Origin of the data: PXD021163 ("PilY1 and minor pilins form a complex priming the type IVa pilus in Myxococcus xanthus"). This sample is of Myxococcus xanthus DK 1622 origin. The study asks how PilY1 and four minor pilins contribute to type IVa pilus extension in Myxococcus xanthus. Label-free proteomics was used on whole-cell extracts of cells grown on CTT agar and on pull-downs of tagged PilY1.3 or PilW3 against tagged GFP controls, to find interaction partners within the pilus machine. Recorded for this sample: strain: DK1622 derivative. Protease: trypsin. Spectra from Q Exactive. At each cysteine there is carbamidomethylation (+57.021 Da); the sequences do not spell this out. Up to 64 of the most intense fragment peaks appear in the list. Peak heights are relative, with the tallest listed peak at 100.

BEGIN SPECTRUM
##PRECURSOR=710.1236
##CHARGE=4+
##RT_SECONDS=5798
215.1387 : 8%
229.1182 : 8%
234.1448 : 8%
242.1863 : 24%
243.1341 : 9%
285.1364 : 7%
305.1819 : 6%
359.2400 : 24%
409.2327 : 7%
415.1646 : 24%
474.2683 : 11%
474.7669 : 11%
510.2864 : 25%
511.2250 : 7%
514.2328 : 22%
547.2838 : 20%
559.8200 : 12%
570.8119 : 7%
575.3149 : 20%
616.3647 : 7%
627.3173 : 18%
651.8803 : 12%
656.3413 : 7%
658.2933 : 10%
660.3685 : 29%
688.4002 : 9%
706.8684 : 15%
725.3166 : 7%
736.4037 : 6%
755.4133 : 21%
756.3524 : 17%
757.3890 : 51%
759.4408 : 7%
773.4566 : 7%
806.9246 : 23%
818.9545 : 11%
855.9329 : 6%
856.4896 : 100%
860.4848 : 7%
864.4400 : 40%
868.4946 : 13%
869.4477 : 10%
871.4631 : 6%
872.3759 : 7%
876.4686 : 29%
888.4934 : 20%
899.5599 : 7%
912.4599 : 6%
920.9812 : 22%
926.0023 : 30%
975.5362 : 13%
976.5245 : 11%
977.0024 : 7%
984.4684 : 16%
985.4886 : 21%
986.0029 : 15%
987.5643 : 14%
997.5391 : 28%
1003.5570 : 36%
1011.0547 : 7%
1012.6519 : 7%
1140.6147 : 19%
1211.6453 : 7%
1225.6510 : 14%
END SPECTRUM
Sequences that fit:
1) LKPGMEVLELDVTNSAHFPALTDALR [0.90]
Modifications: none; Chemical formula: C126H205N33O39S; Monoisotopic mass: 2836.4793 Da; Precursor mass error: -4.9 ppm; Backbone bonds with an ion: 18 of 25; Organism: Myxococcus xanthus; Measured neutral mass: 2836.465 Da; Residues whose order the peaks leave open: L1-K2, P3-E6, N14-S15, A24-R26
Labelled peaks:
mz,ion
215.1387,internal LT
229.1182,internal EV
242.1863,b(2)
243.1341,internal LE
285.1364,internal HF
359.2400,y(3)
415.1646,internal PGME
474.2683,y(4)
514.2328,internal PGMEV
570.8119,y(10)²⁺
575.3149,y(5)
627.3173,internal PGMEVL
656.3413,b(6)
688.4002,y(6)
706.8684,y(13)²⁺
755.4133,b(7)
757.3890,y(14)²⁺
759.4408,y(7)
806.9246,y(15)²⁺
855.9329,y(16)-NH3²⁺
856.4896,y(8)
864.4400,y(16)²⁺
868.4946,b(8)
912.4599,y(17)-NH3²⁺
920.9812,y(17)²⁺
997.5391,b(9)
1003.5570,y(9)
1140.6147,y(10)
1211.6453,y(11)
1225.6510,b(11)